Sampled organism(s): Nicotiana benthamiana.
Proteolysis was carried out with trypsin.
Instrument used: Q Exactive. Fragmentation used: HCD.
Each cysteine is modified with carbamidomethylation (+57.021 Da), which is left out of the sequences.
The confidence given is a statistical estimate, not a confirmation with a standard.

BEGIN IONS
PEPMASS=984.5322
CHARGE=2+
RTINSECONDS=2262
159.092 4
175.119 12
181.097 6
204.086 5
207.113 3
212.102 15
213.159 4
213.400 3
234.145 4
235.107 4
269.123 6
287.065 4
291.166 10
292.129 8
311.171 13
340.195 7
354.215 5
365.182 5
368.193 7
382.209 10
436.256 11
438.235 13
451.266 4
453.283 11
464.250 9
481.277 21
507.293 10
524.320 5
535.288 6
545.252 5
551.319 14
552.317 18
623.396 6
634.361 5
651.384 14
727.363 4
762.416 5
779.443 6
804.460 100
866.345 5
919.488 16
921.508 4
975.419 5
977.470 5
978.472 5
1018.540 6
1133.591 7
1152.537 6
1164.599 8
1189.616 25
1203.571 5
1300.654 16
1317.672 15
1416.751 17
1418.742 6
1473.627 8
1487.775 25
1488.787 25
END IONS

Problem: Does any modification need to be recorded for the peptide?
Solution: Negative.

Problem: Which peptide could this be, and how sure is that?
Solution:
* LGPNVAVQGNVDPGVLFGSK	0.99

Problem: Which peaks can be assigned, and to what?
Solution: int(PN) 212.102, int(VL) 213.159, y2 234.145, int(GPN) 269.123, y3 291.166, int(FGS) 292.129, int(PNV) 311.171, a4 354.215, b4-NH3 365.182, int(GPNV) 368.193, b4 382.209, y4 438.235, a5 453.283, b5-NH3 464.250, b5 481.277, a6 524.320, b6-NH3 535.288, y5 551.319, b6 552.317, b7-NH3 634.361, b7 651.384, b8-NH3 762.416, b8 779.443, y8 804.460, y9 919.488, b12 1164.599, y12 1189.616, b14-H2O 1300.654, y13 1317.672, y14 1416.751, y15 1487.775, y15 13C 1488.787

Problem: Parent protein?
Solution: Uroporphyrinogen decarboxylase (LOC104225045, A0A1U7WKB1, Nicotiana sylvestris), residues 326 to 345; number of other genes with the same peptide: 2.

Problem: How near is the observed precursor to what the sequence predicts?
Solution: With a calculated m/z of 984.5311, the error comes to +1.1 ppm.